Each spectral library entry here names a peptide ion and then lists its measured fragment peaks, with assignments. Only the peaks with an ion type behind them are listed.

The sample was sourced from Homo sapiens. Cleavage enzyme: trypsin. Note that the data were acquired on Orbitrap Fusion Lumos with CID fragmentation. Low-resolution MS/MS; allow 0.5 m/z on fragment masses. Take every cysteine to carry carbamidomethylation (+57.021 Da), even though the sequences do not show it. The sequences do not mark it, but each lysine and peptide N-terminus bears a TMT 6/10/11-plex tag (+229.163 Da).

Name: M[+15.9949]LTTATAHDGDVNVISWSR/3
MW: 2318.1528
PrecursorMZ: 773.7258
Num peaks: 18
535.26 29 y4
594.33 76 b9^2
622.91 21 b10^2
648.36 66 y5
680.42 100 b11^2
692.91 95 y12^2
728.49 20 y13^2
786.96 24 b13^2
836.52 46 b14^2 or a6
861.56 54 y7
864.56 25 b6
893.06 33 b15^2
917.62 26 b7-H2O
935.59 53 b7
960.64 58 y8
1132.66 91 y10
1247.71 89 y11
1384.79 14 y12
Est. probability: 0.99